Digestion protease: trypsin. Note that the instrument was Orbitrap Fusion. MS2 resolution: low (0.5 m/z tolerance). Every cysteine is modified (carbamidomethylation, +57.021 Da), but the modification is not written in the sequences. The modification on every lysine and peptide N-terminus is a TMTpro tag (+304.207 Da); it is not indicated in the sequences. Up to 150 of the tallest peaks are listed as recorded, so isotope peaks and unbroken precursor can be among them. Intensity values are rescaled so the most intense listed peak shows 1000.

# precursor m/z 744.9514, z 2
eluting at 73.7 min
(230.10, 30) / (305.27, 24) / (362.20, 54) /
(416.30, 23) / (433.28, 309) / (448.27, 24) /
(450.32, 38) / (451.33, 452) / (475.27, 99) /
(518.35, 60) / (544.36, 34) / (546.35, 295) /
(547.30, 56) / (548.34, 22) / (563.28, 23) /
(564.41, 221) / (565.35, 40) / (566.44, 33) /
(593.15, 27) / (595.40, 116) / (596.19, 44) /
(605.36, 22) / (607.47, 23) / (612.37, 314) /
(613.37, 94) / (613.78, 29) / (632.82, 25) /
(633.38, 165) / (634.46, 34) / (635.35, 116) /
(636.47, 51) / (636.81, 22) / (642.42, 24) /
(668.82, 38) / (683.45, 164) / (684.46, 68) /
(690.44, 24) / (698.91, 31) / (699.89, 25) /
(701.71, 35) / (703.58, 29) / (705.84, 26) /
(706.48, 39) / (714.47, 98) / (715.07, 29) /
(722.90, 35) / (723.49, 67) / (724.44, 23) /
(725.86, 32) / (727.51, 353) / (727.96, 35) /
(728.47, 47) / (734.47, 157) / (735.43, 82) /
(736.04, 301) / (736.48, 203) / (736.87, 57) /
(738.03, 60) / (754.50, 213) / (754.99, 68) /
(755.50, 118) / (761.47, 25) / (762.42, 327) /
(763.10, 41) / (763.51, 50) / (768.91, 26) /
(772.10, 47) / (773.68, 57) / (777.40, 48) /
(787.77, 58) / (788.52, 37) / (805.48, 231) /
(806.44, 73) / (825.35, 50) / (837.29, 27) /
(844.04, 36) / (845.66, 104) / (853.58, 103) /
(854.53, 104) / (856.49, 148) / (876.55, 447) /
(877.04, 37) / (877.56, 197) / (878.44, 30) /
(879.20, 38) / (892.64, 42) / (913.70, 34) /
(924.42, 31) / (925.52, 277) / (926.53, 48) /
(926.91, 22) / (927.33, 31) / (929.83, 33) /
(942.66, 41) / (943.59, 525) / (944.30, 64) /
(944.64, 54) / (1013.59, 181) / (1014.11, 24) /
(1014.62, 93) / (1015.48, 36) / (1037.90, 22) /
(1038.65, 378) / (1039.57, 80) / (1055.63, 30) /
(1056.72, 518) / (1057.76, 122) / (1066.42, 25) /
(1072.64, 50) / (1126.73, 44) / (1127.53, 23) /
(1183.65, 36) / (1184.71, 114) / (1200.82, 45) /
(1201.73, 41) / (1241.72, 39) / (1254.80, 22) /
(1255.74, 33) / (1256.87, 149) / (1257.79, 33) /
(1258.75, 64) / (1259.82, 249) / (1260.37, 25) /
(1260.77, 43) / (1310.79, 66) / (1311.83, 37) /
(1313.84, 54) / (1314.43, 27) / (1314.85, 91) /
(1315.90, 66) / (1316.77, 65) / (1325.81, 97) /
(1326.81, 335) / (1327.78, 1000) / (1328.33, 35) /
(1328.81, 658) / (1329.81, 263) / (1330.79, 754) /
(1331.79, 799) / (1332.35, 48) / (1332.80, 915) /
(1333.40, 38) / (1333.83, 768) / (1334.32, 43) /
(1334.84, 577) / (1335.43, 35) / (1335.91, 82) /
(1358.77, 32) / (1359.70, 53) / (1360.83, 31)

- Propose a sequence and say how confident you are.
  QLSEYLK
Estimated confidence: 0.99

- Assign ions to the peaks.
  b1 433.28, y1 451.33, a2 518.35, b2 546.35, y2 564.41, y2 M+1 565.35, a3 605.36, b3 633.38, b3 M+1 634.46, y3 727.51, a4 734.47, p-H2O(2+) 736.04, b4 762.42, y4 856.49, b5 925.52, y5 943.59, b6 1038.65, y6 1056.72, y6 M+1 1057.76

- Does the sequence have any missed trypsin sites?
  Zero missed sites.